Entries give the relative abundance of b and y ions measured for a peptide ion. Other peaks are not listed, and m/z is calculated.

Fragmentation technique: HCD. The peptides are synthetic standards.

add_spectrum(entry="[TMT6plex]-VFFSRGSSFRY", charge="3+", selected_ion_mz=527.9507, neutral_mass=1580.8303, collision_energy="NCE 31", data=[(476.307, 67, "b2"), (549.301, 67, "b8++"), (622.835, 67, "b9++"), (623.375, 67, "b3"), (627.307, 33, "y10++"), (716.336, 100, "y6")])

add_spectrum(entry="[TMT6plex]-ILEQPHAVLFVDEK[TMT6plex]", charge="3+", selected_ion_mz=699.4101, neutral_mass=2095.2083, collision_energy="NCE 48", data=[(343.254, 33, "b1"), (376.276, 18, "y1"), (456.338, 43, "b2"), (474.279, 31, "b6++"), (505.318, 26, "y2"), (509.798, 9, "b7++"), (559.332, 2, "b8++"), (585.381, 82, "b3"), (620.345, 13, "y3"), (713.440, 100, "b4"), (719.414, 8, "y4"), (810.492, 2, "b5"), (866.482, 6, "y5"), (979.566, 4, "y6"), (1078.635, 1, "y7"), (1149.672, 1, "y8")])

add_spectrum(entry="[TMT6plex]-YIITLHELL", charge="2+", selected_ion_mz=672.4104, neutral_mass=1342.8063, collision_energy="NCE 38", data=[(132.102, 5, "y1"), (245.186, 3, "y2"), (393.234, 17, "b1"), (485.800, 50, "b6++"), (506.318, 29, "b2"), (511.287, 7, "y4"), (550.321, 56, "b7++"), (606.863, 6, "b8++"), (619.402, 31, "b3"), (720.449, 92, "b4"), (833.533, 100, "b5"), (970.592, 2, "b6")])

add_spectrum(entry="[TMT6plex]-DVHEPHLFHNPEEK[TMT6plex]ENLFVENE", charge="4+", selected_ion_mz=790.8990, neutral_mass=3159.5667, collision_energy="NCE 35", data=[(148.060, 24, "y1"), (262.103, 36, "y2"), (291.166, 7, "b3++"), (345.197, 14, "b1"), (355.687, 10, "b4++"), (391.146, 4, "y3"), (404.214, 7, "b5++"), (444.266, 11, "b2"), (447.902, 5, "b9+++"), (472.743, 34, "b6++"), (485.916, 18, "b10+++"), (529.285, 23, "b7++"), (561.281, 11, "b12+++"), (581.324, 18, "b3"), (602.819, 23, "b8++"), (604.295, 23, "b13+++"), (671.349, 32, "b9++"), (710.367, 66, "b4"), (723.381, 11, "b14+++"), (728.370, 100, "b10++"), (766.395, 12, "b15+++"), (804.410, 58, "b16+++"), (842.104, 66, "b17+++"), (891.127, 59, "b18+++"), (906.443, 10, "y20+++"), (924.150, 16, "b19+++"), (944.479, 14, "b6"), (967.164, 9, "b20+++"), (1057.563, 7, "b7"), (1204.631, 9, "b8")])

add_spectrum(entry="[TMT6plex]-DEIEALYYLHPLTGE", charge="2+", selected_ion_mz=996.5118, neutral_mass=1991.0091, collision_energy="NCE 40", data=[(148.060, 11, "y1"), (205.082, 11, "y2"), (306.130, 21, "y3"), (345.197, 21, "b1"), (419.214, 4, "y4"), (474.240, 38, "b2"), (516.266, 17, "y5"), (587.324, 24, "b3"), (653.325, 3, "y6"), (716.366, 57, "b4"), (787.404, 99, "b5"), (900.488, 100, "b6"), (1063.551, 54, "b7"), (1226.614, 16, "b8"), (1339.698, 4, "b9")])

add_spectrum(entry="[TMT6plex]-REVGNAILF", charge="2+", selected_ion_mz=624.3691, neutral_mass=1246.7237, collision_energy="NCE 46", data=[(166.086, 14, "y1"), (279.170, 6, "y2"), (336.206, 8, "b4++"), (386.271, 10, "b1"), (393.227, 100, "b5++"), (428.746, 24, "b6++"), (485.288, 3, "b7++"), (515.314, 5, "b2"), (614.382, 3, "b3"), (671.404, 11, "b4"), (785.447, 100, "b5"), (856.484, 40, "b6"), (969.568, 4, "b7")])

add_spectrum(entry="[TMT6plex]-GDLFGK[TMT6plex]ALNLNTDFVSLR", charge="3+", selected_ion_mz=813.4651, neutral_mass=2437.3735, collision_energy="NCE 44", data=[(175.119, 63, "y1"), (287.192, 10, "b1"), (288.203, 11, "y2"), (375.235, 12, "y3"), (402.219, 100, "b2"), (474.303, 7, "y4"), (476.248, 2, "y8++"), (515.303, 31, "b3"), (538.829, 21, "b6++"), (574.347, 25, "b7++"), (621.372, 75, "y5"), (630.889, 12, "b8++"), (662.371, 20, "b4"), (687.911, 25, "b9++"), (719.393, 15, "b5"), (744.453, 4, "b10++"), (801.474, 6, "b11++"), (837.446, 5, "y7"), (909.512, 10, "b13++"), (951.489, 9, "y8"), (962.546, 5, "y15++"), (1064.573, 6, "y9"), (1076.651, 6, "b6"), (1178.616, 7, "y10"), (1291.700, 6, "y11"), (1362.738, 7, "y12")])

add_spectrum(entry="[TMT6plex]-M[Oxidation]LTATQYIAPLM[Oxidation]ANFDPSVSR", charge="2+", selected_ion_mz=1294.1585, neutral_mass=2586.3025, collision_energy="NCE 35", data=[(175.119, 4, "y1"), (262.151, 2, "y2"), (377.206, 5, "b1"), (490.290, 3, "b2"), (545.304, 100, "y5"), (591.337, 3, "b3"), (660.331, 2, "y6"), (662.374, 3, "b4"), (763.422, 2, "b5"), (807.400, 1, "y7"), (891.481, 5, "b6"), (921.442, 1, "y8"), (992.480, 3, "y9"), (1054.544, 6, "b7"), (1167.628, 6, "b8"), (1238.665, 7, "b9"), (1349.652, 6, "y12"), (1420.689, 3, "y13"), (1533.773, 2, "y14"), (1696.836, 1, "y15")])

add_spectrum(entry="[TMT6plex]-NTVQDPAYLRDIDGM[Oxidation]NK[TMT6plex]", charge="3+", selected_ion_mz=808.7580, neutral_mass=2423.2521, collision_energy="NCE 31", data=[(344.213, 2, "b1"), (376.276, 2, "y1"), (445.261, 1, "b2"), (490.319, 1, "y2"), (544.329, 2, "b3"), (672.388, 1, "b4"), (694.376, 7, "y4"), (751.894, 2, "b11++"), (787.415, 100, "b5"), (819.430, 18, "y12++"), (865.949, 10, "b13++"), (955.505, 2, "b7")])

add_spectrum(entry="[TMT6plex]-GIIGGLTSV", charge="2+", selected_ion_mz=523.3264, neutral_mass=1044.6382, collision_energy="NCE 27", data=[(118.086, 12, "y1"), (205.118, 85, "y2"), (306.166, 30, "y3"), (400.276, 11, "b2"), (513.360, 19, "b3"), (627.403, 66, "b5"), (740.487, 100, "b6"), (841.534, 82, "b7"), (928.567, 11, "b8")])